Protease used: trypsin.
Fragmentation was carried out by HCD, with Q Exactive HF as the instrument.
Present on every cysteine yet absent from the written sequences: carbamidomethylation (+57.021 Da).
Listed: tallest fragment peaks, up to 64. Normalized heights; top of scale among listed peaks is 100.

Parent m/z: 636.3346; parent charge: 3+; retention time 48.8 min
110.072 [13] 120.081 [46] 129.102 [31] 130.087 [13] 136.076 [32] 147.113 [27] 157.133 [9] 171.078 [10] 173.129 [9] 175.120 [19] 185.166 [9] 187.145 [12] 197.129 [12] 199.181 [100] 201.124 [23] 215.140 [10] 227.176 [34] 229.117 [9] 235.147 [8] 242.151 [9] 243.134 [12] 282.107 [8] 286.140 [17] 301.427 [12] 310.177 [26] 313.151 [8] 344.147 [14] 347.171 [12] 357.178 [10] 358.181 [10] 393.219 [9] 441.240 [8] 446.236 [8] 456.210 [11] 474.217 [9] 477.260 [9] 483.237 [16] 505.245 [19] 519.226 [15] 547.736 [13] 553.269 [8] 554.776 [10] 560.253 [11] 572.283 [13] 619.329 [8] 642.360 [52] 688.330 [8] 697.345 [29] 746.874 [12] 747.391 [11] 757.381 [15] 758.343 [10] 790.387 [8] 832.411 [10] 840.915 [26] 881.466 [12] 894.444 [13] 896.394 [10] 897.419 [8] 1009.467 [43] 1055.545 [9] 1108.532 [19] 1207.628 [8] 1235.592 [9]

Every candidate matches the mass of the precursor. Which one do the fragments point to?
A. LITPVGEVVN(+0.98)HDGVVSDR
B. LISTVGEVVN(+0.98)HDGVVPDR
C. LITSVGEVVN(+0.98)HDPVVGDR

Candidate C: LITSVGEVVN(+0.98)HDPVVGDR. Matched b and y ions per candidate: 4 for A, 13 for B and 16 for C.

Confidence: 0.99
Annotation: 110.072 = H immonium, 175.120 = y1, 187.145 = internal IT-CO, 197.129 = internal PV, 199.181 = a2, 201.124 = internal EV-CO, 215.140 = internal IT, 227.176 = b2, 229.117 = internal EV, 286.140 = internal VGE, 347.171 = y3, 446.236 = y4, 505.245 = y9²⁺, 554.776 = y10²⁺, 642.360 = y6, 688.330 = y13-H2O²⁺, 697.345 = y13²⁺, 746.874 = y14²⁺, 757.381 = y7, 790.387 = y15²⁺, 832.411 = y16-NH3²⁺, 840.915 = y16²⁺, 894.444 = y8, 1009.467 = y9, 1108.532 = y10, 1207.628 = y11